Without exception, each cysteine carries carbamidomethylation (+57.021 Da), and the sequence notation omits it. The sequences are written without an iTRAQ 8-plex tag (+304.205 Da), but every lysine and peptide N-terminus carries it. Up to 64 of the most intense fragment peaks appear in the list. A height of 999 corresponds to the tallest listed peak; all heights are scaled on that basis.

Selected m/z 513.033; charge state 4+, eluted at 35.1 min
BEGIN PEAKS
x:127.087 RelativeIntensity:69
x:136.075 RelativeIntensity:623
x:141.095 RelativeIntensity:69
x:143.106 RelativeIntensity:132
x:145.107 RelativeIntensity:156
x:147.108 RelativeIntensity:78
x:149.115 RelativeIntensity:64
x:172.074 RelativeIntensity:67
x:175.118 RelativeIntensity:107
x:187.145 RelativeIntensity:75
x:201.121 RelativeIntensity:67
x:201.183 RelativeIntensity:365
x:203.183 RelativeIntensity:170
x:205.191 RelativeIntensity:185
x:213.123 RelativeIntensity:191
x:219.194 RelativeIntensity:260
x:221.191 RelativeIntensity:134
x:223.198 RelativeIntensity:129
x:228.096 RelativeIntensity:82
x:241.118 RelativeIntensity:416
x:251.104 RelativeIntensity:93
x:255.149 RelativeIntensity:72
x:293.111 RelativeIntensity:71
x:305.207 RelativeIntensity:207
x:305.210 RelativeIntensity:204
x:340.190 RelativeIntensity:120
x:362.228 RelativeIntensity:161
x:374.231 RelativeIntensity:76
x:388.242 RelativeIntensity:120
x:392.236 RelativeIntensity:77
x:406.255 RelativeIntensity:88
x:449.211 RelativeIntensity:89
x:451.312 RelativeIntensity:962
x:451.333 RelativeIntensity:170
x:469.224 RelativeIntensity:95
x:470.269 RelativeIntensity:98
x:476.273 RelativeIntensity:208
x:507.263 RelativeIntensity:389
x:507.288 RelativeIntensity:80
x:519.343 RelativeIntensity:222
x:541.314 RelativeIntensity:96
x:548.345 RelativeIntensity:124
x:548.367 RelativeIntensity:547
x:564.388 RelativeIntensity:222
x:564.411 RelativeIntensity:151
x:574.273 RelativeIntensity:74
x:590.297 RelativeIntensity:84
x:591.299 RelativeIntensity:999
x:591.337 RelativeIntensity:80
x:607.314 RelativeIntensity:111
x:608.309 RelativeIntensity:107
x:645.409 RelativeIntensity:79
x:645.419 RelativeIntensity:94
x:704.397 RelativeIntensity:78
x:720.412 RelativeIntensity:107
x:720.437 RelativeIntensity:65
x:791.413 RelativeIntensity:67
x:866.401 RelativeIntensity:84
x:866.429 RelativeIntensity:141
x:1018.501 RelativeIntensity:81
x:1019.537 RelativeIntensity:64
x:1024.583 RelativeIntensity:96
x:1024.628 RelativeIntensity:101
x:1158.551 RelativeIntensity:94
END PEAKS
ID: SDTSGNYEITLLK [fairly high, 90%]
Molecular formula: C76[13C]14H149N21[15N]2O30
Explained intensity: 25%
Bond coverage: 6 of 12
Protein match: Annexin (ANXA3, A0ABI7Z9A7)
Protein positions: 451-463
Peak identities: 136.075 [immonium Y], 305.210 [intact tag], 392.236 [b1], 451.312 [y1], 507.263 [b2], 564.411 [y2], 590.297 [b3-18], 608.309 [b3], 866.429 [b6]

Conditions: Taxonomy: Felis catus. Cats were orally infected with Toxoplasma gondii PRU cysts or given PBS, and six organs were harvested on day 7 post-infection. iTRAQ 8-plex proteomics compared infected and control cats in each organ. Sample details: time: 7 days post-infection. Digestion: trypsin. Tandem mass spectra were obtained on TripleTOF 5600.